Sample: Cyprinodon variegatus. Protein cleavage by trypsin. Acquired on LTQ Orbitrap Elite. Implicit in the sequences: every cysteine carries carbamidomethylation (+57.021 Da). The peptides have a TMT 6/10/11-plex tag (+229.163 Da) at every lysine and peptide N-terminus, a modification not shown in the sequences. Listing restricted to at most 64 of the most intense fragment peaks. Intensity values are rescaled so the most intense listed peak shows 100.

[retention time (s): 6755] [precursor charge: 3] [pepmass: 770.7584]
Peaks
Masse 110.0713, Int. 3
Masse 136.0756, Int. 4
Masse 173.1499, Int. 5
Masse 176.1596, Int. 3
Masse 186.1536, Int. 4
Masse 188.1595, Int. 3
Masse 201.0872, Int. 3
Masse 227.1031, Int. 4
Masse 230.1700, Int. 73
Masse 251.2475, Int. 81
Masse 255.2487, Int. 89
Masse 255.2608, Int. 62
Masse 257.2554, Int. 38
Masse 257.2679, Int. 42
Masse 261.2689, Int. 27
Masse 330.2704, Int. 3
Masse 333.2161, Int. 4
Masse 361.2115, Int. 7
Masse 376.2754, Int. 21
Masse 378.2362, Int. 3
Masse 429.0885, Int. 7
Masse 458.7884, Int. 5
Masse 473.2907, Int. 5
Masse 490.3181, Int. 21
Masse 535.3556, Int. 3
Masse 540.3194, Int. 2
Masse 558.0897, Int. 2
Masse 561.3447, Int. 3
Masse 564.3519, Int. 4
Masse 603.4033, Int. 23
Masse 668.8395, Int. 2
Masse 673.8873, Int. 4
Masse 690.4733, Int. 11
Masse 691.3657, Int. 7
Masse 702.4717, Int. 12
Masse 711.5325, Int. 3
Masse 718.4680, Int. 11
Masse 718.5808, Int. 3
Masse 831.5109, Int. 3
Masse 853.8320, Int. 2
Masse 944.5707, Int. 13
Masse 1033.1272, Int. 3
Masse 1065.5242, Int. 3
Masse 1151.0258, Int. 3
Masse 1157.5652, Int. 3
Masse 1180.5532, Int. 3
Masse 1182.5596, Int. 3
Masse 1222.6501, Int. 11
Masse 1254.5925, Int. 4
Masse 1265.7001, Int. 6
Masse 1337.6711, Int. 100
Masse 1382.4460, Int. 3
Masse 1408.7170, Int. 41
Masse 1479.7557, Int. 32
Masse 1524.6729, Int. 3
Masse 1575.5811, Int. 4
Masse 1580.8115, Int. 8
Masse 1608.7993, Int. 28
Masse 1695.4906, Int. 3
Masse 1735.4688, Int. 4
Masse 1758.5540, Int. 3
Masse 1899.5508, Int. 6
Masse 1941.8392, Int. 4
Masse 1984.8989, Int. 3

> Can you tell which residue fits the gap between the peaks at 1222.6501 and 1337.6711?
Between the peaks lies a gap of 115.0210, matching aspartate (D), for which the residue mass is 115.0269.

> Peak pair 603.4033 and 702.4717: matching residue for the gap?
The distance between the peaks is 99.0684, which fits the residue mass of valine (V), 99.0684.

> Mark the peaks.
y1 +K (376.2754), y2 +N (490.3181), y3 +L (603.4033), y4 +V (702.4717), y5 +E (831.5109), b1 +M (361.2115), b2 +K (718.4680), b4 +PE (944.5707), b6 +YD (1222.6501), b7 +D (1337.6711), b8 +A (1408.7170), b9 +A (1479.7557), b10 +E (1608.7993), y2-NH3 (473.2907), a1 (333.2161), a2 (690.4733), a10 (1580.8115), immonium Y (136.0756), cleaved tag (230.1700)

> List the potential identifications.
MKPEYDDAAEVLNK
Assignment confidence: 0.99
Runners-up: nothing close

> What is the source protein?
Protein disulfide isomerase family A, member 5 (A0A3Q2GQW5), residues 154 to 167 (not unique: other genes encoding it, 1).

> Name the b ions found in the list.
b1, b2, b4, b6, b7, b8, b9 and b10.

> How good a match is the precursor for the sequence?
Theoretical m/z 770.7588; mass error -0.5 ppm.